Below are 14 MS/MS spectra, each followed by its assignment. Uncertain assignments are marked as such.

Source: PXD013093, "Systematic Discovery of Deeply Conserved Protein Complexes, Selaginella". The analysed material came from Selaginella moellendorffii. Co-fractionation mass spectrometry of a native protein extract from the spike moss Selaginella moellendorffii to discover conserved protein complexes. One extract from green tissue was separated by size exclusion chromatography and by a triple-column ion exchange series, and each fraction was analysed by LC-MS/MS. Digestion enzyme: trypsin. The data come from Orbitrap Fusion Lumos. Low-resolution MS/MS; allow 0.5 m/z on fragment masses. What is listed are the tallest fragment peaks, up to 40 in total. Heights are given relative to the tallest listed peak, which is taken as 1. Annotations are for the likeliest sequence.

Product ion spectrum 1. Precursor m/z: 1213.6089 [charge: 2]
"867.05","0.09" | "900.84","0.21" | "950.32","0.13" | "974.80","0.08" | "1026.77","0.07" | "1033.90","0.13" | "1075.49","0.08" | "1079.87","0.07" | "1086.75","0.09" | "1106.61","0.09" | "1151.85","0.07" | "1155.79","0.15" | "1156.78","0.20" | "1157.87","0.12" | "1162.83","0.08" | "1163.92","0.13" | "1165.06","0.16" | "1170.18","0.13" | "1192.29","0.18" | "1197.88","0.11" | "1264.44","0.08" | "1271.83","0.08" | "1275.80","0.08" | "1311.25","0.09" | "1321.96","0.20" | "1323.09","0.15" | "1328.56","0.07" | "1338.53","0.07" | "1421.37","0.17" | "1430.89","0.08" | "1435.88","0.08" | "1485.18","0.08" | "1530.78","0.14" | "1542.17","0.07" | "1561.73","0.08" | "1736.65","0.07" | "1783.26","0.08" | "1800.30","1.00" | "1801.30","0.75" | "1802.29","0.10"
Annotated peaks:
- 1151.85: y9
- 1321.96: y11
- 1485.18: y12
- 1800.30: y14
- 900.84: y14++
- 950.32: y15++
- 1162.83: b10
- 1275.80: b11
- 1323.09: y11 iso1
- 1801.30: y14 iso1
Candidates, best first:
#1 AVIDEVPW(+31.99)YGLEQEYTLLQK: 20%
#2 AVIDEVPW(+31.99)YGIEQEYTLLQK: 20%
Leucine and isoleucine cannot be told apart here.

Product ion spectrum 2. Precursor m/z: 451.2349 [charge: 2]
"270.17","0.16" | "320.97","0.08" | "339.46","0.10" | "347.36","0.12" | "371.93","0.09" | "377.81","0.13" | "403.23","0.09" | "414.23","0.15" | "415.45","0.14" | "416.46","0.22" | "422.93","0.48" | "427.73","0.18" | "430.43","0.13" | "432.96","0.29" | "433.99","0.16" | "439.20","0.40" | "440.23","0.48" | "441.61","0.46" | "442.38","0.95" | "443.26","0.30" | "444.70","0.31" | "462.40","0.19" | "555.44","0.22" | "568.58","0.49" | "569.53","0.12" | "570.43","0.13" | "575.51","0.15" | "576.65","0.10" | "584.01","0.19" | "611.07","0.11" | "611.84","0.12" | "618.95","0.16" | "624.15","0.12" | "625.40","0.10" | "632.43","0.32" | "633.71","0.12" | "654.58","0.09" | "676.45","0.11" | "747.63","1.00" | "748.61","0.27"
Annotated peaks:
- 347.36: y3
- 462.40: y4
- 575.51: y5
- 632.43: y6
- 747.63: y7
- 422.93: y8++
- 270.17: b3
- 440.23: b5
- 555.44: b6
- 442.38: precursor-H2O++
- 748.61: y7 iso1
Candidates, best first:
#1 GPN(+0.98)GLDLSK: 99%
Chemical formula: C38H64N10O15 | Order taken from the database: L7-K9

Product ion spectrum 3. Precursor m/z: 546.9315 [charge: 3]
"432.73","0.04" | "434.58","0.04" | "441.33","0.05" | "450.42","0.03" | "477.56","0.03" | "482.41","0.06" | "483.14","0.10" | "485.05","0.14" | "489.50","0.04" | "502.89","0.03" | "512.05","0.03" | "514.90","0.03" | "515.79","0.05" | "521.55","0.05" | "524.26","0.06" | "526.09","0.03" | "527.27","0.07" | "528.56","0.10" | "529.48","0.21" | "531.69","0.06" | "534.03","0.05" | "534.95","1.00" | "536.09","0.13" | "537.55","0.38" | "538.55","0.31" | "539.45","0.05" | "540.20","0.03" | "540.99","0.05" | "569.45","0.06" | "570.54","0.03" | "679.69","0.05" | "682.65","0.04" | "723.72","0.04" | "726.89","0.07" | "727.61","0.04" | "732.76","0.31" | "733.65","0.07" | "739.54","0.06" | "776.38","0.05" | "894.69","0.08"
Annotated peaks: -
Candidates, best first: unidentified

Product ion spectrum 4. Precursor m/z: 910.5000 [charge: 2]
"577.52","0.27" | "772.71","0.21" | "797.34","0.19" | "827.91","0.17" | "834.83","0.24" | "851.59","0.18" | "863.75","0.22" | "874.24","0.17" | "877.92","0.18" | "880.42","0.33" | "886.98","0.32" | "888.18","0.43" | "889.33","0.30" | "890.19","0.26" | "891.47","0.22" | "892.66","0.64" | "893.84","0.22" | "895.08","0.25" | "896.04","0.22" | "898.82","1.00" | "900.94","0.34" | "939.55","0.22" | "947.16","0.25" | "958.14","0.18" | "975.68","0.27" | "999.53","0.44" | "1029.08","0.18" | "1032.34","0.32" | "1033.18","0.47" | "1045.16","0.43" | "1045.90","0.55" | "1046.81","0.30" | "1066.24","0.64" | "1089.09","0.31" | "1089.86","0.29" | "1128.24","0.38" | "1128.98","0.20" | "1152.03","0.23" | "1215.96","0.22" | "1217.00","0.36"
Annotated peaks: -
Candidates, best first: not identified

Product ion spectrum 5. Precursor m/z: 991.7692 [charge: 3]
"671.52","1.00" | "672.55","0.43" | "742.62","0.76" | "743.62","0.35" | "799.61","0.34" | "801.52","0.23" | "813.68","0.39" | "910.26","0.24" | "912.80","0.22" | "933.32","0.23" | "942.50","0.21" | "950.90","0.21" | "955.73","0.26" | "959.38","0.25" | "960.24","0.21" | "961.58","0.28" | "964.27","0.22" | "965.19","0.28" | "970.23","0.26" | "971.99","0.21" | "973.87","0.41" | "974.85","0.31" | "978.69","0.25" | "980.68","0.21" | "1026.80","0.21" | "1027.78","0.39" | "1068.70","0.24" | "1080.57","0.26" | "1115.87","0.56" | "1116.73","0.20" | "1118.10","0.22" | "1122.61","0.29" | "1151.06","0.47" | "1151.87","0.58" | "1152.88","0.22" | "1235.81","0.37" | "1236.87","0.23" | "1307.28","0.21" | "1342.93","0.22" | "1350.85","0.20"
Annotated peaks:
- 671.52: y7
- 742.62: y8
- 813.68: y9
- 1307.28: y23++
- 1122.61: b9
- 1235.81: b10
- 1350.85: b11
- 1115.87: b18++
- 1151.06: b19++
- 672.55: y7 iso1
- 743.62: y8 iso1
- 1236.87: b10 iso1
Candidates, best first:
#1 ENDTYQEELLDYEEEEEAAPDAVAAK via the M+2 peak: 90%
Chemical formula: C126H187N29O54 | Order taken from the database: E1-D3, T4-L9, Y12-E17, P20-K26

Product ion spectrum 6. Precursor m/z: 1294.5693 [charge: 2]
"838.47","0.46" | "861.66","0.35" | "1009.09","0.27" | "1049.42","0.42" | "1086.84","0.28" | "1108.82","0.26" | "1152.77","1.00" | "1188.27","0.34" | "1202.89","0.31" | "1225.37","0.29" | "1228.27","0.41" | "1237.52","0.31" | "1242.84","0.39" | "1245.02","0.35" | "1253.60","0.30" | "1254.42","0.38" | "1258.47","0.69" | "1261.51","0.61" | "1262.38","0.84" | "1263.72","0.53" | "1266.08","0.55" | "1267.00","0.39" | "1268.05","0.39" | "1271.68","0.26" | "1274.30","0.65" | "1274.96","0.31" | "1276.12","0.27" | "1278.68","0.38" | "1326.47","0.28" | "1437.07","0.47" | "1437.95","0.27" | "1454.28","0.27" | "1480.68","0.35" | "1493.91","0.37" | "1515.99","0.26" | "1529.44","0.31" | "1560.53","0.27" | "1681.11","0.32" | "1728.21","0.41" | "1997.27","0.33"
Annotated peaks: -
Candidates, best first: unassigned

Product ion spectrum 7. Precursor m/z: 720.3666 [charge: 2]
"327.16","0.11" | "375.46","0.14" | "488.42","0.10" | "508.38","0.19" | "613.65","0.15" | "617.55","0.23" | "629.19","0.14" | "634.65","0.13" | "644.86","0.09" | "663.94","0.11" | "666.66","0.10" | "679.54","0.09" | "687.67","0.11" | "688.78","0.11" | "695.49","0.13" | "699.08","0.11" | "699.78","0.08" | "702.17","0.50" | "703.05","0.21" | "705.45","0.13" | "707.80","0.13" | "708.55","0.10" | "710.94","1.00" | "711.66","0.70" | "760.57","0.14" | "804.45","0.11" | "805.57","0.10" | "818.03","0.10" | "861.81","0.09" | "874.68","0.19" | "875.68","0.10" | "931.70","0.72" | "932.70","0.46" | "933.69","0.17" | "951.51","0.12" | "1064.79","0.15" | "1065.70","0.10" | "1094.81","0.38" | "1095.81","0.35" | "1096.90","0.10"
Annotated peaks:
- 375.46: y3
- 488.42: y4
- 617.55: y5
- 874.68: y8
- 931.70: y9
- 1094.81: y10
- 508.38: b5
- 951.51: b10
- 1064.79: b11
- 705.45: b8-H2O
- 804.45: b9-H2O
- 695.49: a8
- 710.94: precursor-H2O++
- 875.68: y8 iso1
- 932.70: y9 iso1
- 1065.70: b11 iso1
Candidates, best first:
#1 GDTAYGGTVEISLR via the M+1 peak: 80%

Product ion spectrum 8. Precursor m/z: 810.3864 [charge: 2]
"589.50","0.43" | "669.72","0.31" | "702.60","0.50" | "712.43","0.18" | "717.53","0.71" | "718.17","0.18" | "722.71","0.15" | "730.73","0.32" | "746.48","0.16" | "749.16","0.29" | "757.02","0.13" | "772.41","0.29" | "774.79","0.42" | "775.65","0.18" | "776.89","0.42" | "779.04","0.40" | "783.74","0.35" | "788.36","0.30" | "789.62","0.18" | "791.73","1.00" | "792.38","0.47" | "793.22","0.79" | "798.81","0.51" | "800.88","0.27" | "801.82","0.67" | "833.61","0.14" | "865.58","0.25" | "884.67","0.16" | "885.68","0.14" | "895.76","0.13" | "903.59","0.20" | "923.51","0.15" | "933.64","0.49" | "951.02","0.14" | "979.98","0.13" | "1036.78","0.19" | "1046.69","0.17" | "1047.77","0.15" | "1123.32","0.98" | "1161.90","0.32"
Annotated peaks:
- 589.50: y5
- 717.53: y6
- 933.64: y8
- 1046.69: y9
- 1161.90: y10
- 702.60: y12++
- 903.59: b8
- 801.82: precursor-H2O++
Candidates, best first:
#1 SELEN(+0.98)LTDKPSEEK: 95%
Chemical formula: C67H110N16O30 | Order taken from the database: S1-E2, L3-E4, T7-D8, P10-K14

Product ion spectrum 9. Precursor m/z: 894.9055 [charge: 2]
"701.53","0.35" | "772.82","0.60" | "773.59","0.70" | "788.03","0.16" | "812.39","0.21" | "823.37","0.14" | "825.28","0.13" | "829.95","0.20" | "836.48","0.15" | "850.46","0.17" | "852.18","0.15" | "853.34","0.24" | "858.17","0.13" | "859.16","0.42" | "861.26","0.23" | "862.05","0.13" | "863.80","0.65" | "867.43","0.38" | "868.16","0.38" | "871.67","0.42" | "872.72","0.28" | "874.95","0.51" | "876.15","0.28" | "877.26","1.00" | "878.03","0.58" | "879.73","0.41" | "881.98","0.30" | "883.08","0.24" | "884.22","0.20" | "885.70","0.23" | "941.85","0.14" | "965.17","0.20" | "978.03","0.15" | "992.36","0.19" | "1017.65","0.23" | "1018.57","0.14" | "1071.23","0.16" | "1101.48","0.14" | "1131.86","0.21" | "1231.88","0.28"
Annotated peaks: -
Candidates, best first: no reliable match

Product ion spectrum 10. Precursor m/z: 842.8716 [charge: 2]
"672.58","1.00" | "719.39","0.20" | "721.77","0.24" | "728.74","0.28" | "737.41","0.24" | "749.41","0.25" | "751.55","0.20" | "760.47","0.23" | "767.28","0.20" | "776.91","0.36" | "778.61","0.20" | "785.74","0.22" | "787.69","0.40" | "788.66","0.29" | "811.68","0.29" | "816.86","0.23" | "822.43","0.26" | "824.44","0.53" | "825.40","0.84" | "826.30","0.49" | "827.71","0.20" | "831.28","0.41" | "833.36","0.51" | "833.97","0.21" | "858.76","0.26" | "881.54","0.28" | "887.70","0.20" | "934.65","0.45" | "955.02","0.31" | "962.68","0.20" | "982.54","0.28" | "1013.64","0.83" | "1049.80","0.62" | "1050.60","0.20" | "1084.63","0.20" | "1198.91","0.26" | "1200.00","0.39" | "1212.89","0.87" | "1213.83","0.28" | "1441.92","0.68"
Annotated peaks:
- 672.58: y6
- 787.69: y7
- 934.65: y8
- 1049.80: y9
- 1212.89: y10
- 1441.92: y12
- 721.77: y12++
- 751.55: b6
- 1013.64: b8
- 881.54: b7-NH3
- 833.97: precursor-H2O++
- 1050.60: y9 iso1
- 1213.83: y10 iso1
Candidates, best first:
#1 NENN(+0.98)YDFDPLDVTK: 50%
#2 NEN(+0.98)NYDFDPLDVTK: 45%
Same sequence; the site is what is uncertain.

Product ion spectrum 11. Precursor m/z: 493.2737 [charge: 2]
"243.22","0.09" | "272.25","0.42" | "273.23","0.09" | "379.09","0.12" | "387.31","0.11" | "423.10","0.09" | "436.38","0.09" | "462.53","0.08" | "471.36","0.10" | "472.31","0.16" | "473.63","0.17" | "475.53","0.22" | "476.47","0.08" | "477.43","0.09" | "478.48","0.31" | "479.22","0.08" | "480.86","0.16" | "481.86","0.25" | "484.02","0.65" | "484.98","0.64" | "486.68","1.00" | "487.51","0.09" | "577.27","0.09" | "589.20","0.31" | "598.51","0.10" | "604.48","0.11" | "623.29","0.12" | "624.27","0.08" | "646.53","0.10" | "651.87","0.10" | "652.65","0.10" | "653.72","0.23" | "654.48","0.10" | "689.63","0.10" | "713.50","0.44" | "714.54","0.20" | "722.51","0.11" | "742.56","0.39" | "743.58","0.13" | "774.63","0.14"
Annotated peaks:
- 272.25: y2
- 387.31: y3
- 742.56: y6
- 436.38: y7++
- 243.22: b2
- 598.51: b5
- 713.50: b6
- 484.02: precursor-H2O++
- 714.54: b6 iso1
- 743.58: y6 iso1
Candidates, best first:
#1 LEELIDPR via the M+1 peak: 95%
Chemical formula: C43H73N11O15 | Order taken from the database: E3-I5, P7-R8

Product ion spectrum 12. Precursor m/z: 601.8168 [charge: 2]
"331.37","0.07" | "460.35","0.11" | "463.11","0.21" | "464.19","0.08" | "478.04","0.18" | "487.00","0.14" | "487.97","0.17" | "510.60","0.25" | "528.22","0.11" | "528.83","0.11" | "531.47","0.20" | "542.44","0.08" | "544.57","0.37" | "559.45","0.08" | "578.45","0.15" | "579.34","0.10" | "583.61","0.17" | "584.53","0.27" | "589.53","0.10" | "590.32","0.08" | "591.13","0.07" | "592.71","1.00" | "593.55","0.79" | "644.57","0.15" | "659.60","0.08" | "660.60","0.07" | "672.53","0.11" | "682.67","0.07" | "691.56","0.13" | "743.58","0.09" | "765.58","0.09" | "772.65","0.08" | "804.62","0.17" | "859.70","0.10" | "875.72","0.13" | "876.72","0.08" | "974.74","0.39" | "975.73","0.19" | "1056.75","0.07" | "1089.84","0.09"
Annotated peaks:
- 331.37: y3
- 460.35: y4
- 531.47: y5
- 644.57: y6
- 772.65: y7
- 859.70: y8
- 974.74: y9
- 487.97: y9++
- 1089.84: y10
- 559.45: b5
- 672.53: b6
- 743.58: b7
- 1056.75: b10
- 542.44: b5-NH3
- 592.71: precursor-H2O++
- 975.73: y9 iso1
Candidates, best first:
#1 IDN(+0.98)SQLAEIAK: 98%
Chemical formula: C51H87N13O20 | Order taken from the database: I9-A10

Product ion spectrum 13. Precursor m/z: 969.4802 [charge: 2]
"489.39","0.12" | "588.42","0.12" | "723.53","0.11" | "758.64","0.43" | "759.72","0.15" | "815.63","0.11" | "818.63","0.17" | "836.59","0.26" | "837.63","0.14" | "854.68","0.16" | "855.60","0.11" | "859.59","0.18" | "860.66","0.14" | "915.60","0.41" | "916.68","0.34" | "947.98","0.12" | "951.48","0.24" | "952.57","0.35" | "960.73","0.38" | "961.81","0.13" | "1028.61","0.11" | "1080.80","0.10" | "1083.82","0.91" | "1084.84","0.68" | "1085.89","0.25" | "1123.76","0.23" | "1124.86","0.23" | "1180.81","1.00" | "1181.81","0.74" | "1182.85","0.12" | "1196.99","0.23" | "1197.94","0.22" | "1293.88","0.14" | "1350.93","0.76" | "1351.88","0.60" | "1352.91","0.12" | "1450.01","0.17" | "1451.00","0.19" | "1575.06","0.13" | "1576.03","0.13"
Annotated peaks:
- 859.59: y6
- 1123.76: y8
- 1180.81: y9
- 1293.88: y10
- 1350.93: y11
- 1450.01: y12
- 489.39: b4
- 588.42: b5
- 758.64: b7
- 815.63: b8
- 759.72: b7 iso1
- 1181.81: y9 iso1
- 1351.88: y11 iso1
- 1451.00: y12 iso1
Candidates, best first:
#1 VM(+15.99)ELVGLGYTGW(+31.99)FVYR: 35%

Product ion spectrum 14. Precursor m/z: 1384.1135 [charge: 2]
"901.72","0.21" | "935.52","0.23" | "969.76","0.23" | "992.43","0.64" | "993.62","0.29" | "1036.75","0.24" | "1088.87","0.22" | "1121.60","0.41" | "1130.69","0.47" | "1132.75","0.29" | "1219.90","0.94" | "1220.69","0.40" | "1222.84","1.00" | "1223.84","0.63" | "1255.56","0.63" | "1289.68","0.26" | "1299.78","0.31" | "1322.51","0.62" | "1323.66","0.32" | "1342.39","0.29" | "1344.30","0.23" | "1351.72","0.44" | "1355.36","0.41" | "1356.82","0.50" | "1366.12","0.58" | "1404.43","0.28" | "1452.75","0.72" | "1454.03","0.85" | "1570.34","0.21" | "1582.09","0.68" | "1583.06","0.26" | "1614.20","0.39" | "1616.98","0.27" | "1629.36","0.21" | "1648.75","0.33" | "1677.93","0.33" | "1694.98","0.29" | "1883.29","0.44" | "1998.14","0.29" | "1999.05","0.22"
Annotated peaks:
- 935.52: y8
- 992.43: y9
- 1121.60: y10
- 1222.84: y11
- 1351.72: y12
- 1452.75: y13
- 1582.09: y14
- 1694.98: y15
- 1883.29: y17
- 1998.14: y18
- 1219.90: y22++
- 993.62: y9 iso1
- 1223.84: y11 iso1
- 1583.06: y14 iso1
- 1999.05: y18 iso1
Candidates, best first:
#1 QEAPETLDTSLETETEGSNEAEETR via the M+1 peak: 90%
Chemical formula: C110H176N30O53 | Order taken from the database: Q1-A3, P4-L7, T9-S10, S18-R25